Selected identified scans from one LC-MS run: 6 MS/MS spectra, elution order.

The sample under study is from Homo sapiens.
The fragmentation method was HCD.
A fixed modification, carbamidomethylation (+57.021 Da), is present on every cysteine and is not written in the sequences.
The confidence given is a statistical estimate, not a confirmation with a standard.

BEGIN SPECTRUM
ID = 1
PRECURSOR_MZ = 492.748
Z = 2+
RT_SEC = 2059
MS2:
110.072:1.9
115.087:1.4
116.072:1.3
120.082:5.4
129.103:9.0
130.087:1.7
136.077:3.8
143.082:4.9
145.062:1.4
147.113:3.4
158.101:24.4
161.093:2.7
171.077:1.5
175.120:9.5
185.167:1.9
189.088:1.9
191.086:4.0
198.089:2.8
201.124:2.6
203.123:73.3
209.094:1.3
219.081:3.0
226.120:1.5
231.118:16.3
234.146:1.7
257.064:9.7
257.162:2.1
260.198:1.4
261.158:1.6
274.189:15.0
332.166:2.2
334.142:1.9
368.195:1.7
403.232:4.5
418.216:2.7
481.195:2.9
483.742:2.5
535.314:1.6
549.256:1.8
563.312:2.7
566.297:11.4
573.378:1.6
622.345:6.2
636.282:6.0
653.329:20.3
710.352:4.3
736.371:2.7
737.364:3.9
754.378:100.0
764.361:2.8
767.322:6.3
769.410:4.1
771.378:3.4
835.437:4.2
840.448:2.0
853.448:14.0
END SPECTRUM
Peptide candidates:
1) MVTSYEVR (99%)
Fragment ions: y1 at 175.120, y2 at 274.189, y3 at 403.232, y4 at 566.297, y5 at 653.329, y6 at 754.378, y7 at 853.448, b2 at 231.118, b3 at 332.166, y2-17 at 257.162, y6-18 at 736.371, y7-18 at 835.437, a2 at 203.123, precursor-18^2 at 483.742, int(TS-28) at 161.093, int(TS-18) at 171.077, int(TS) at 189.088, int(VT) at 201.124, int(TSYE) at 481.195, Imm-Y at 136.077

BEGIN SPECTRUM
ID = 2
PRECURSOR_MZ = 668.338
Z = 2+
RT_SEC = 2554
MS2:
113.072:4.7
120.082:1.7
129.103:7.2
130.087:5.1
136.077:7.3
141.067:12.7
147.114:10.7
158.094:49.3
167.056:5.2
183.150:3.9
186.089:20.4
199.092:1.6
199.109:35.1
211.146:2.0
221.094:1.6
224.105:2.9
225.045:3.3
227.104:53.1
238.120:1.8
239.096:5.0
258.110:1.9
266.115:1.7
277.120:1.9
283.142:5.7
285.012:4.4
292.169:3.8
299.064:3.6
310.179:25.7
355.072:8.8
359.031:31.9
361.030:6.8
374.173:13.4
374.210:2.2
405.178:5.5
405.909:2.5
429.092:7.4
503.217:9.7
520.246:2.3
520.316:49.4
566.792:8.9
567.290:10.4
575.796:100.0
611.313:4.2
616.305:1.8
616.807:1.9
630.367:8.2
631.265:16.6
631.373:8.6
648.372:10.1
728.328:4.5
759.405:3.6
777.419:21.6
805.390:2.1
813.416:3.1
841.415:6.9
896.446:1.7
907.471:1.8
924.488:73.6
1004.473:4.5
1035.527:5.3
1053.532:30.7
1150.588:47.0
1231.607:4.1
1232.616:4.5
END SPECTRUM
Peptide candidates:
1) NAPEFEQPIYK (99%)
Fragment ions: y1 at 147.114, y2 at 310.179, y4 at 520.316, y5 at 648.372, y6 at 777.419, y7 at 924.488, y8 at 1053.532, y9 at 1150.588, y9^2 at 575.796, y10^2 at 611.313, b2 at 186.089, b3 at 283.142, y1-18 at 129.103, y1-17 at 130.087, y2-18 at 292.169, y6-18 at 759.405, y8-18 at 1035.527, y9-18^2 at 566.792, b3-17 at 266.115, a2 at 158.094, int(PI-28) at 183.150, int(PE-28) at 199.109, int(PI) at 211.146, int(PE) at 227.104, int(EQ) at 258.110, int(EF) at 277.120, int(PEF) at 374.173, int(PIY) at 374.210, int(FEQ) at 405.178, int(PEFE) at 503.217, int(PEFEQP) at 728.328, Imm-F at 120.082, Imm-Y at 136.077, y9-18^2+i at 567.290

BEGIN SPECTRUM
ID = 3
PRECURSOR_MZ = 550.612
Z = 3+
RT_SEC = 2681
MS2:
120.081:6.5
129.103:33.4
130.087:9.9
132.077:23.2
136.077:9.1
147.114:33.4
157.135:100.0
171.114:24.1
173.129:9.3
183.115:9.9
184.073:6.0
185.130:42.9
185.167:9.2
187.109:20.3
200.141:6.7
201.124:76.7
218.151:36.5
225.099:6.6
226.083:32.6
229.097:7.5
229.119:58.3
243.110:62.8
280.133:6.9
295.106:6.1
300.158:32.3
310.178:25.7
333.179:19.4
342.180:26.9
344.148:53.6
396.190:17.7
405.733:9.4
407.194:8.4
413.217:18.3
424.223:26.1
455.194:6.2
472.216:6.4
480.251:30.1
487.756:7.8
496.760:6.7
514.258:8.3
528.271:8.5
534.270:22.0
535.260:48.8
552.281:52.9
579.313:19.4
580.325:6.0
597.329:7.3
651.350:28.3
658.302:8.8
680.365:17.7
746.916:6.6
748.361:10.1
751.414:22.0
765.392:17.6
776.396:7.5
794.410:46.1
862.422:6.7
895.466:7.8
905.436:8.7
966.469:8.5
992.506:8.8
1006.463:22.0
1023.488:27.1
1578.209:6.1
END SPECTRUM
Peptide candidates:
1) ALDLDVGSNNVQNYK (99%)
Fragment ions: y1 at 147.114, y2 at 310.178, y3 at 424.223, y4 at 552.281, y5 at 651.350, y6 at 765.392, y8 at 966.469, y9 at 1023.488, b2 at 185.130, b3 at 300.158, b5 at 528.271, y1-18 at 129.103, y1-17 at 130.087, y3-17 at 407.194, y4-18 at 534.270, y4-17 at 535.260, y6-17 at 748.361, y9-17 at 1006.463, a2 at 157.135, int(NVQ) at 342.180, int(DLD) at 344.148, Imm-Y at 136.077

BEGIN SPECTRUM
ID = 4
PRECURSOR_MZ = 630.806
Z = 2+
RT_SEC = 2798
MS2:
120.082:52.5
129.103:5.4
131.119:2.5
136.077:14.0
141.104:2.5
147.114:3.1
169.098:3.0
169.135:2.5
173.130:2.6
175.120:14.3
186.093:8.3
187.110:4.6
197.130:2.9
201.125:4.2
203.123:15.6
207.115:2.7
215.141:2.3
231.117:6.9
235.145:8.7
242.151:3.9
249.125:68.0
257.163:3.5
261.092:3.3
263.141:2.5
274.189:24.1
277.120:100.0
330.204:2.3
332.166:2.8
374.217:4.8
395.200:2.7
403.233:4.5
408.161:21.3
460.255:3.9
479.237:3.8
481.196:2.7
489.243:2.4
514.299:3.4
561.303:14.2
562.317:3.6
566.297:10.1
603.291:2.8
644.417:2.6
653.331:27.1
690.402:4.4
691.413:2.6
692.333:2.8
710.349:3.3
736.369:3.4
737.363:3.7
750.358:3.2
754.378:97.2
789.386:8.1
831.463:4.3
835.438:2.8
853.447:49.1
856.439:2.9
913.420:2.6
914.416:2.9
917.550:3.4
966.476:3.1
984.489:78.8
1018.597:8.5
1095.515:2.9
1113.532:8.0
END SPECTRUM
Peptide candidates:
1) FEMVTSYEVR (99%)
Fragment ions: y1 at 175.120, y2 at 274.189, y3 at 403.233, y4 at 566.297, y5 at 653.331, y6 at 754.378, y7 at 853.447, y8 at 984.489, y9 at 1113.532, b2 at 277.120, b3 at 408.161, y2-17 at 257.163, y6-18 at 736.369, y7-18 at 835.438, y8-18 at 966.476, y9-18 at 1095.515, a2 at 249.125, int(VT-28) at 173.130, int(VT) at 201.125, int(MV-28) at 203.123, int(MV) at 231.117, int(EM) at 261.092, int(MVT) at 332.166, int(TSYE) at 481.196, Imm-F at 120.082, Imm-Y at 136.077

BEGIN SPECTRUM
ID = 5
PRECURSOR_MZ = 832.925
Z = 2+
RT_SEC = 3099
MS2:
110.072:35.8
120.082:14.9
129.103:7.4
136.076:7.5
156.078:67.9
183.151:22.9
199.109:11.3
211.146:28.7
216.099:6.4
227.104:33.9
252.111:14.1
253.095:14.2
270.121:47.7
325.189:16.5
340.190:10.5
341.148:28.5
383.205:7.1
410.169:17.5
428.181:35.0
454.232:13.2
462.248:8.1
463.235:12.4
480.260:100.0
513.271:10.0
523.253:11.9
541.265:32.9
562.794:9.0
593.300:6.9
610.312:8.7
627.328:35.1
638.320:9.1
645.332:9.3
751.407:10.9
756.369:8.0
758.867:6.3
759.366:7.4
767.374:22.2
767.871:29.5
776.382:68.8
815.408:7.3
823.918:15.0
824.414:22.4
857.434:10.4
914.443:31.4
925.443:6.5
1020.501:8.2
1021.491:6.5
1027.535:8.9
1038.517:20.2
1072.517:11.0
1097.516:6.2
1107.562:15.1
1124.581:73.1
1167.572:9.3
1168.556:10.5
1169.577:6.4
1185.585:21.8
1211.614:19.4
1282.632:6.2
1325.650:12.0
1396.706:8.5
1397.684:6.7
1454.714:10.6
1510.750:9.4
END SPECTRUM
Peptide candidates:
1) IPENSPLGTEFPLNH (99%)
Fragment ions: y1 at 156.078, y2 at 270.121, y3 at 383.205, y4 at 480.260, y5 at 627.328, y6 at 756.369, y8 at 914.443, y9 at 1027.535, y10 at 1124.581, y10^2 at 562.794, y11 at 1211.614, y12 at 1325.650, y13 at 1454.714, y14^2 at 776.382, b2 at 211.146, b3 at 340.190, b4 at 454.232, b5 at 541.265, b6 at 638.320, b7 at 751.407, b10 at 1038.517, b11 at 1185.585, b12 at 1282.632, y2-18 at 252.111, y2-17 at 253.095, y4-18 at 462.248, y4-17 at 463.235, y10-17 at 1107.562, y14-18^2 at 767.374, y14-17^2 at 767.871, b5-18 at 523.253, b10-18 at 1020.501, b10-17 at 1021.491, b11-18 at 1167.572, b11-17 at 1168.556, a2 at 183.151, a5 at 513.271, precursor-18^2 at 823.918, precursor-17^2 at 824.414, int(PE-28) at 199.109, int(PE) at 227.104, int(PLN) at 325.189, int(PEN) at 341.148, int(PENS) at 428.181, int(PLGTEF) at 645.332, Imm-H at 110.072, Imm-F at 120.082

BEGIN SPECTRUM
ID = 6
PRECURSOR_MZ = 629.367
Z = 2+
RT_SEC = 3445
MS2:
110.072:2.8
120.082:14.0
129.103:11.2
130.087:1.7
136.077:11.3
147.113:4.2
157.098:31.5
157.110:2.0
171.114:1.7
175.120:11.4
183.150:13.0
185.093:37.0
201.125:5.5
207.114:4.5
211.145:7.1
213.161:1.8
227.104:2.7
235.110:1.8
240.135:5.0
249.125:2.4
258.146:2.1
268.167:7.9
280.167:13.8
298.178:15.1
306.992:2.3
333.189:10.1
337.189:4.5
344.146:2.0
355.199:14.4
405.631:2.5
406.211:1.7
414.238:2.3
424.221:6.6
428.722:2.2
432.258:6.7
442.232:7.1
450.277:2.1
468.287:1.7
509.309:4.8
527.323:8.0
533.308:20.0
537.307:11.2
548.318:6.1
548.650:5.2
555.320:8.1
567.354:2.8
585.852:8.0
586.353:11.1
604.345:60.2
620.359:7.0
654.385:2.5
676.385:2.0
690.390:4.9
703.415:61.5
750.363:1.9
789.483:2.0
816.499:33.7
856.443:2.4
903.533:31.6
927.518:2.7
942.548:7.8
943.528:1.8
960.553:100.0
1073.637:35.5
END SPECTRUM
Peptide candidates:
1) SPLGSLVATVSAR (99%)
Fragment ions: y1 at 175.120, y3 at 333.189, y4 at 432.258, y5 at 533.308, y6 at 604.345, y7 at 703.415, y8 at 816.499, y9 at 903.533, y10 at 960.553, y11 at 1073.637, y12^2 at 585.852, b2 at 185.093, b3 at 298.178, b4 at 355.199, b5 at 442.232, b6 at 555.320, b7 at 654.385, y1-18 at 157.110, y10-18 at 942.548, y10-17 at 943.528, b3-18 at 280.167, b4-18 at 337.189, b5-18 at 424.221, b6-18 at 537.307, a2 at 157.098, a5 at 414.238, a6 at 527.323, precursor-18^2 at 620.359, int(LG) at 171.114, int(PL-28) at 183.150, int(SL) at 201.125, int(PL) at 211.145, int(LV) at 213.161, int(LGS-18) at 240.135, int(LGS) at 258.146, int(PLG) at 268.167, int(PLGSL) at 468.287, int(PLGSLV) at 567.354, y12^2+i at 586.353